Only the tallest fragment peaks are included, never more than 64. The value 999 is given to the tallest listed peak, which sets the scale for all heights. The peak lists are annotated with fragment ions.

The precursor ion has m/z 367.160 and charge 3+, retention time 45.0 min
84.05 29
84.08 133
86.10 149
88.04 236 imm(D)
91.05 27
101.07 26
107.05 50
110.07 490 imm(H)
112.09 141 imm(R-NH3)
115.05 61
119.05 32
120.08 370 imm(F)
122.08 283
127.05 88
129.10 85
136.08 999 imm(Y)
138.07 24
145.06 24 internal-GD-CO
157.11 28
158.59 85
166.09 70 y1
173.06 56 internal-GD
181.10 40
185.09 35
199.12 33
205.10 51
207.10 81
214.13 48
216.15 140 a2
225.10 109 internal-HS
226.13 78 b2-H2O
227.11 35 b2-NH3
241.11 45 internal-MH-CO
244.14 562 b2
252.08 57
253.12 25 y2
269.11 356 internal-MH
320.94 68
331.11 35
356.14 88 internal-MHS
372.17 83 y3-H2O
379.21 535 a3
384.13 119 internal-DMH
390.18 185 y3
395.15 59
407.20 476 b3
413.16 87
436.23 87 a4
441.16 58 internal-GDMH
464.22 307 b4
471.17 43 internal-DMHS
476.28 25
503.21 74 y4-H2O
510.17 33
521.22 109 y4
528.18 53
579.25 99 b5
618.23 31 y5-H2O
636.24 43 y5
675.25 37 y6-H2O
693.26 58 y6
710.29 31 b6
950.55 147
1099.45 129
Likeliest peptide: RSYGDMHSF
Probability correct: 99%
PTMs: none; Elemental formula: C47H66N14O15S; Monoisotopic mass: 1098.4553 Da; Explained intensity: 75%; Cleavages seen: 7 of 8; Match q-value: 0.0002; Species: Homo sapiens; Observed mass: 1098.458 Da; Order taken from the database: R1-S2

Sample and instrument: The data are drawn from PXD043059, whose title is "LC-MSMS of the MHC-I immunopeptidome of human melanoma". The biological source of the sample is Homo sapiens. Sample conditions: extract: MHC class I immunoprecipitated peptides. The peptides were measured without protease digestion. The mass spectrometer used for acquisition was orbitrap.